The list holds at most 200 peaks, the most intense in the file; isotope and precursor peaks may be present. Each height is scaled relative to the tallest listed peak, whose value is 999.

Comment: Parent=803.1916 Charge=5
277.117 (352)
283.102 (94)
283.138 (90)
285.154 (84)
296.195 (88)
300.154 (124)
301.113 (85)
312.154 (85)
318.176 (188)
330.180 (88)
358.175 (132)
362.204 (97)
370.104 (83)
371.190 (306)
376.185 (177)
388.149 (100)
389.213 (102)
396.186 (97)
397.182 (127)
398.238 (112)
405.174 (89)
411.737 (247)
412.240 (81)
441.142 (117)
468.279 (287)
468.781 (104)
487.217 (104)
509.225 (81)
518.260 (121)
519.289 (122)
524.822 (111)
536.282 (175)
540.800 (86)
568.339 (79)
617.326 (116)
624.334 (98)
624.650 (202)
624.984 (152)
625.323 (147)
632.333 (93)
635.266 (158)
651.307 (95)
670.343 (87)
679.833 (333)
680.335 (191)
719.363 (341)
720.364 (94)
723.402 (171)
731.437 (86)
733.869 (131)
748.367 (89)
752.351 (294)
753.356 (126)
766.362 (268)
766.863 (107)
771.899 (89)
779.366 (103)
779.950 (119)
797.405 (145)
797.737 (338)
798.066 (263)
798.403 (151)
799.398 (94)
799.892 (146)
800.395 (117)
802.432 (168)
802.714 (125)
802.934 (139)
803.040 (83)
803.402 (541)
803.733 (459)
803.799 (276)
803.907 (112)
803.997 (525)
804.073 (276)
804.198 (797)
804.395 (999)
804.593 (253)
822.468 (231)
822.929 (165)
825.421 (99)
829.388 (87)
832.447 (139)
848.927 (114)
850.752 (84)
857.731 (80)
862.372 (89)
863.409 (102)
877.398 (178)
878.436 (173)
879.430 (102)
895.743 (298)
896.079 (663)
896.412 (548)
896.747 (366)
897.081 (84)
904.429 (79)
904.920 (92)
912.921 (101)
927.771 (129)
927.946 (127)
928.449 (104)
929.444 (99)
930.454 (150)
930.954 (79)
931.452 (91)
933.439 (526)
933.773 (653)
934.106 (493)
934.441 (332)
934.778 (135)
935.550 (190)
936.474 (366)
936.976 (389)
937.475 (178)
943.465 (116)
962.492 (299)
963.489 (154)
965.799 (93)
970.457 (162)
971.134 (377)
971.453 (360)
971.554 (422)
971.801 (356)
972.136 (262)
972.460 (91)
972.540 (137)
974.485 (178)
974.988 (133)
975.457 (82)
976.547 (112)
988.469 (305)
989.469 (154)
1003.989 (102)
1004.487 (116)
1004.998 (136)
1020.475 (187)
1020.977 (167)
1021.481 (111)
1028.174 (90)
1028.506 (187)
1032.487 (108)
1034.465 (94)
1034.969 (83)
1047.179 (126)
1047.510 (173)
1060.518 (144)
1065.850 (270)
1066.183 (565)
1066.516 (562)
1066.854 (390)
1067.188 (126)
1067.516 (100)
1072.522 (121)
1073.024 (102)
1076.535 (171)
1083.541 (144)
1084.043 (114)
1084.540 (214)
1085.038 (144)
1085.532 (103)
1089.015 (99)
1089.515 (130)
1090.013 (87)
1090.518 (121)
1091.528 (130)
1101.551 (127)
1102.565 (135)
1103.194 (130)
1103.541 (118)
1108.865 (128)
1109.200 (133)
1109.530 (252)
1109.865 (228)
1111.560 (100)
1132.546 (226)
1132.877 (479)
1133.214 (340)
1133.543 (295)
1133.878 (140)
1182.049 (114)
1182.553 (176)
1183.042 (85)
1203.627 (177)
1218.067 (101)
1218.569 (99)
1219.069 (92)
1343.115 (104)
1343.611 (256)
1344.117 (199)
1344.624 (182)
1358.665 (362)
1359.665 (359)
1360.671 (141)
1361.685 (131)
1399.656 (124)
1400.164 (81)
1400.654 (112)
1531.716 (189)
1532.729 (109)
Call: IQEFVAEGGGLLIGGHAWHWEQTHPGQNPLTDFAGNK
Probability correct: 90%
Modifications: none
Molecular formula: C182H263N51O53
Matched intensity: 44%
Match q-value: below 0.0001
Protein: Si:ch211-210b2.2 (LOC115569421, A0A671THX7)
Position in protein: 353-389
Taxon: Sparus aurata
Precursor neutral mass: 4010.922 Da
Stretches of unproven order: I1-E3, H16-A17, W20-T23, P25-Q27, P29-L30, G35-K37
Fragment matches: internal PGQ at 283.138, internal GGGL at 285.154, internal VAE at 300.154, internal EGGG at 301.113, y3+ at 318.176, internal EFV-H2O at 358.175, b3+ at 371.190, internal EFV at 376.185, y4+ at 389.213, internal PGQN at 397.182, internal QEF at 405.174, b4+ at 518.260, y5+ at 536.282, b5+ at 617.326, y6+ at 651.307, y13++ at 679.833, y13++ isotope at 680.335, y14++ at 748.367, y7+ at 752.351, y7+ isotope at 753.356, y22+++ at 857.731, y24+++ at 895.743, y24+++ isotope at 896.079, y24+++ 2nd isotope at 896.412, y24+++ 3rd isotope at 896.747, y25+++ at 933.439, y25+++ isotope at 933.773, y25+++ 2nd isotope at 934.106, y25+++ 3rd isotope at 934.441, y9+ at 962.492, y9+ isotope at 963.489, b10-H2O+ at 970.457, y26+++ at 971.134, b10-NH3+ at 971.453, b10+ at 988.469, b10+ isotope at 989.469, y18++ at 1020.475, y18++ isotope at 1020.977, y18++ 2nd isotope at 1021.481, y30+++ at 1065.850, y30+++ isotope at 1066.183, y30+++ 2nd isotope at 1066.516, y30+++ 3rd isotope at 1066.854, y10+ at 1076.535, b11-H2O+ at 1083.541, b11-NH3+ at 1084.540, y19++ at 1089.015, y19++ isotope at 1089.515, y19++ 2nd isotope at 1090.013, y19++ 3rd isotope at 1090.518, b11+ at 1101.551, y31+++ at 1108.865, y31+++ isotope at 1109.200, y31+++ 2nd isotope at 1109.530, y31+++ 3rd isotope at 1109.865, y32+++ at 1132.546, y32+++ isotope at 1132.877, y32+++ 2nd isotope at 1133.214, y32+++ 3rd isotope at 1133.543, y20++ at 1182.049, y20++ isotope at 1182.553, y24++ at 1343.115, y24++ isotope at 1343.611, y24++ 2nd isotope at 1344.117, y24++ 3rd isotope at 1344.624, y13+ at 1358.665, y13+ isotope at 1359.665, y13+ 2nd isotope at 1360.671, y13+ 3rd isotope at 1361.685, y25++ at 1399.656, y25++ isotope at 1400.164, y25++ 2nd isotope at 1400.654

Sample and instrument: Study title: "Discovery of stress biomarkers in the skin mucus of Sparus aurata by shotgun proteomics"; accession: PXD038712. The sample was taken from Sparus aurata. The sample: material: skin mucus; treatment: hypoxia. Digestion protease: trypsin. Recorded on Q Exactive.